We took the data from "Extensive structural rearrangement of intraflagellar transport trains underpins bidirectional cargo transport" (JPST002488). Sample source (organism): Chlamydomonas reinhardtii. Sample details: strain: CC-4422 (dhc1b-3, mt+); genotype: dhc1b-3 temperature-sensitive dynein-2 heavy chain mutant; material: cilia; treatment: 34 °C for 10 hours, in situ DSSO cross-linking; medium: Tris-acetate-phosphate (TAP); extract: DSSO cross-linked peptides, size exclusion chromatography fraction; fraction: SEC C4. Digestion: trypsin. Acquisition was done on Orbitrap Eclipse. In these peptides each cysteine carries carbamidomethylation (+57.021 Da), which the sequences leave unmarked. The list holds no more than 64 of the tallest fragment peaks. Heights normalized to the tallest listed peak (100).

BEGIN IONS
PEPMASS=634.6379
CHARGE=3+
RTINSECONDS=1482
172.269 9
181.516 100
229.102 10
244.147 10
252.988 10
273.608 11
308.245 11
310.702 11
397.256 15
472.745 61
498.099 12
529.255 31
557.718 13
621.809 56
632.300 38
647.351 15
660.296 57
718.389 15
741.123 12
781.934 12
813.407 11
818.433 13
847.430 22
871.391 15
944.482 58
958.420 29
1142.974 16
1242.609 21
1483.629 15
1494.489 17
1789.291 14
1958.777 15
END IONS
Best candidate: RGPSMMPGGSPEAYSHIK
How sure: 90%
PTMs: none | Formula: C81H128N24O25S2 | Intensity explained: 59% | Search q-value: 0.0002 | Order not shown by the fragments: R1-M5, P7-G9, Y14-S15, H16-K18
Peak identities: 397.256: y3 | 647.351: y5 | 718.389: y6 | 847.430: y7 | 944.482: y8 | 472.745: y8^2 | 1242.609: y12 | 621.809: y12^2 | 529.255: b5 | 660.296: b6 | 871.391: b9 | 958.420: b10 | 632.300: a6 | 229.102: internal MP